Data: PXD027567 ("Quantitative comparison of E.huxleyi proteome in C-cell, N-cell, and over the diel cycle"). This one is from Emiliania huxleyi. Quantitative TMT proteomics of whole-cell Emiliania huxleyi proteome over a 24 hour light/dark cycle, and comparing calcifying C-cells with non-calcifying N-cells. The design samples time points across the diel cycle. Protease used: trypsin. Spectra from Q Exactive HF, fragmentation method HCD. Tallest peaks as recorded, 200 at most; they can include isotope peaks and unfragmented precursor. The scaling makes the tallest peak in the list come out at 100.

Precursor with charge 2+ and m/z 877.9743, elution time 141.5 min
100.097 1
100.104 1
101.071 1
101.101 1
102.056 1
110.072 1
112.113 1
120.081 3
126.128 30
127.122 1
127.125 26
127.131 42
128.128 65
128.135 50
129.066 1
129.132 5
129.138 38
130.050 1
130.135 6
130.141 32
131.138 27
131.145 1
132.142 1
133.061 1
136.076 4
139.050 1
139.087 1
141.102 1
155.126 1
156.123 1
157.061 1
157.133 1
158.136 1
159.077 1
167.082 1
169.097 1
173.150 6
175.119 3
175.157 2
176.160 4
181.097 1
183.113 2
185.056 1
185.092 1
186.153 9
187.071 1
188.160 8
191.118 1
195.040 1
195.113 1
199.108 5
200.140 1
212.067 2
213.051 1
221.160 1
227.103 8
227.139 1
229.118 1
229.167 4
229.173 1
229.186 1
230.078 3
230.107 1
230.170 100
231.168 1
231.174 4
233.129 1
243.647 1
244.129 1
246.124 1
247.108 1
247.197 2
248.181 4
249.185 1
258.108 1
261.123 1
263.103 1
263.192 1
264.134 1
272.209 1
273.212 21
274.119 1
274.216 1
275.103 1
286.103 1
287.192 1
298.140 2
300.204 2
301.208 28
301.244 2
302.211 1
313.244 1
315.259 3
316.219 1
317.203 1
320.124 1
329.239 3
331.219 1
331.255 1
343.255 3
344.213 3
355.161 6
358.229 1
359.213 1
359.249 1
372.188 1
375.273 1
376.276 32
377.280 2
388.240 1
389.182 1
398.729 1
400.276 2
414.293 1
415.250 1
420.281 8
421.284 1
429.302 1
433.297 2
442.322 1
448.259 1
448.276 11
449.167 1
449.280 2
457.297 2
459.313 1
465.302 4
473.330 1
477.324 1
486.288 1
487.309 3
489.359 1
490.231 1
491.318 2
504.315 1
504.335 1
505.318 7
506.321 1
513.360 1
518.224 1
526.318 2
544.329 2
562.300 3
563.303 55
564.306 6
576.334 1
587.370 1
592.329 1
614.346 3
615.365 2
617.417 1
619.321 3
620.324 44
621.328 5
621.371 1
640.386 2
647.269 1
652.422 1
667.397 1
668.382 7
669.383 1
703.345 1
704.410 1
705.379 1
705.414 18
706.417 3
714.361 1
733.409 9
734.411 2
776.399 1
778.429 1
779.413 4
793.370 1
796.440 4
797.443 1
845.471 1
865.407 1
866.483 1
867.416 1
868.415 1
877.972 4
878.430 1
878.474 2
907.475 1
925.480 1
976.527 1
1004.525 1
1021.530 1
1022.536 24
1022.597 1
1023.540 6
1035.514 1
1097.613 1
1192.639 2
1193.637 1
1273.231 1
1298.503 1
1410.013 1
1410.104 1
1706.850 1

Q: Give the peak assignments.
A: 101.071 (immonium Q) | 102.056 (immonium E) | 120.081 (immonium F) | 126.128 (reporter ion) | 127.122 (reporter ion) | 127.125 (reporter ion) | 127.131 (reporter ion) | 128.128 (reporter ion) | 128.135 (reporter ion) | 129.132 (reporter ion) | 129.138 (reporter ion) | 130.135 (reporter ion) | 130.141 (reporter ion) | 131.138 (reporter ion) | 131.145 (reporter ion) | 132.142 (reporter ion isotope) | 136.076 (immonium Y) | 199.108 (PE-CO internal) | 227.103 (PE internal) | 230.170 (tag ion) | 231.174 (tag ion isotope) | 258.108 (EQ internal) | 263.103 (FD internal) | 273.212 (a1) | 274.216 (a1 isotope) | 301.208 (b1) | 302.211 (b1 isotope) | 320.124 (FDG internal) | 355.161 (PEQ internal) | 359.249 (y1-NH3) | 376.276 (y1) | 377.280 (y1 isotope) | 420.281 (a2) | 421.284 (a2 isotope) | 448.276 (b2) | 449.280 (b2 isotope) | 487.309 (y2-H2O) | 505.318 (y2) | 506.321 (y2 isotope) | 518.224 (PEQY internal) | 563.303 (b3) | 564.306 (b3 isotope) | 592.329 (a4) | 620.324 (b4) | 621.328 (b4 isotope) | 647.269 (PEQYE internal) | 668.382 (y3) | 669.383 (y3 isotope) | 705.414 (a5) | 706.417 (a5 isotope) | 733.409 (b5) | 734.411 (b5 isotope) | 778.429 (y4-H2O) | 779.413 (y4-NH3) | 796.440 (y4) | 797.443 (y4 isotope) | 877.972 (precursor 2+) | 878.474 (precursor 2+ isotope) | 907.475 (y5-H2O) | 925.480 (y5) | 1004.525 (y6-H2O) | 1022.536 (y6) | 1023.540 (y6 isotope) | 1192.639 (y8) | 1193.637 (y8 isotope)

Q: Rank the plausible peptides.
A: [TMT6plex]-AFDGIPEQYEK[TMT6plex]
P(correct): 99%
Close rivals: none

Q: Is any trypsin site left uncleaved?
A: No missed cleavages.

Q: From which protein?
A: 60S ribosomal protein L13a (EHUX00137_LOCUS3051, A0A7S3RJ88), residues 117 to 127 (other genes whose proteins hold it: 2).

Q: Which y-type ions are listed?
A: y1, y2, y3, y4, y5, y6 and y8.